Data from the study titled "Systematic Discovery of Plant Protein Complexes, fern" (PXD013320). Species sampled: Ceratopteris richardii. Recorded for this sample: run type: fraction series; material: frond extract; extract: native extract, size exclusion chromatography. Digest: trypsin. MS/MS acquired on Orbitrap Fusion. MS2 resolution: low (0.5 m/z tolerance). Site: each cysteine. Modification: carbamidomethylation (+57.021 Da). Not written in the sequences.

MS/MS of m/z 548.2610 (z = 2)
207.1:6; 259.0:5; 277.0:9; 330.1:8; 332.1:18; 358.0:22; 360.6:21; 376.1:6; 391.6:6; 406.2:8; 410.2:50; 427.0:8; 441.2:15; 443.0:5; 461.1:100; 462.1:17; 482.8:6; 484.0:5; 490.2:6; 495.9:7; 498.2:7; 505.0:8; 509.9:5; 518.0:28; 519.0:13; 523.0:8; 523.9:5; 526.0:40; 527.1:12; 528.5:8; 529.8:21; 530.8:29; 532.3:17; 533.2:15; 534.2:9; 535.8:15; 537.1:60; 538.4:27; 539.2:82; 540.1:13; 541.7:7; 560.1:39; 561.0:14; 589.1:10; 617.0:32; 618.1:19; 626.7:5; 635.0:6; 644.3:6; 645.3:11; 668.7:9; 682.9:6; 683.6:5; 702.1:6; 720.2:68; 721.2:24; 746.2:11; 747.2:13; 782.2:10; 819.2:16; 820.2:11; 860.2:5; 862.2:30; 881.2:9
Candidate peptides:
- EFVCVENAK, 0.99
Modified residues: only the fixed ones
Monoisotopic mass: 1094.5066 Da
Error: +0.7 ppm
Backbone bonds with an ion: 5 of 8
From protein: glucose-6-phosphate 1-epimerase (KP509_06G039000, A0A8T2UM50)
Measured neutral mass: 1094.507 Da
Order not shown by the fragments: E1-F2, N7-K9
Peak annotations:
mz,ion
259.0,b2-H2O
277.0,b2
332.1,y3
358.0,b3-H2O
360.6,y6++
376.1,b3
410.2,y7++
443.0,y4-H2O
461.1,y4
462.1,y4 13C
518.0,b4-H2O
519.0,b4-H2O 13C
539.2,prec-H2O++
560.1,y5
561.0,y5 13C
617.0,b5-H2O
720.2,y6
721.2,y6 13C
746.2,b6-H2O
819.2,y7
820.2,y7 13C
860.2,b7-H2O